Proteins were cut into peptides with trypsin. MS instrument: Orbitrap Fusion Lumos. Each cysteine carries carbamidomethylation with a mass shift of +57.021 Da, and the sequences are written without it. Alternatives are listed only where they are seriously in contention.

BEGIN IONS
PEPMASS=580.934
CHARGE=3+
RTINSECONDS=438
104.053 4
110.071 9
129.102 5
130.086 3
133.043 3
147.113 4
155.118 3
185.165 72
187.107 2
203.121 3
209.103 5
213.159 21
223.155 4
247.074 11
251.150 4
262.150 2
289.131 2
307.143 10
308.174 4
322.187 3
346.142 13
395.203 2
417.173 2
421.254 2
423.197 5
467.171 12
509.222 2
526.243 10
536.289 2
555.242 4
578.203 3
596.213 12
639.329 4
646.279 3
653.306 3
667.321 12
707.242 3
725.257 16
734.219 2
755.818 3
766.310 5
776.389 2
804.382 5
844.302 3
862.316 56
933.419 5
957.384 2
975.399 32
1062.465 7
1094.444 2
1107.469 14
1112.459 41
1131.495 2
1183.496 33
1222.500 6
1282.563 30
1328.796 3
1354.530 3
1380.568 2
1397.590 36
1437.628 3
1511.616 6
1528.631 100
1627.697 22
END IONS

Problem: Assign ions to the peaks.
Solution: 1528.631: y(12), 185.165: a(2), 862.316: y(6), 1112.459: y(8), 1397.590: y(11), 1183.496: y(9), 975.399: y(7), 1282.563: y(10), 1627.697: y(13), 213.159: b(2), 725.257: y(5), 346.142: int(VMD), 467.171: y(3), 596.213: y(4), 247.074: int(MD), 307.143: y(2), 110.071: immonium H, 1511.616: y(12)-17, 209.103: int(AH), 423.197: int(DVAH), 129.102: y(1)-18, 251.150: int(HI), 147.113: y(1), 104.053: immonium M, 223.155: int(HI-28), 844.302: y(6)-18, 322.187: int(AHI), 707.242: y(5)-18, 133.043: immonium C(cam), 755.818: y(12)-18^2, 130.086: y(1)-17, 578.203: y(4)-18, 957.384: y(7)-18, 289.131: y(2)-18, 1380.568: y(11)-17, 1094.444: y(8)-18, 421.254: int(VAHI)

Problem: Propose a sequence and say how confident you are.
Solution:
1. LVMDVAHIHEECCK	almost certain, 99%

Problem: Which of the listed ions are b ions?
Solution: b2.

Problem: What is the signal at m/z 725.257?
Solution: It is y(5) at m/z 725.257: the last 5 residues (EECCK), charge 1+.

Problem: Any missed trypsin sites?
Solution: None were missed.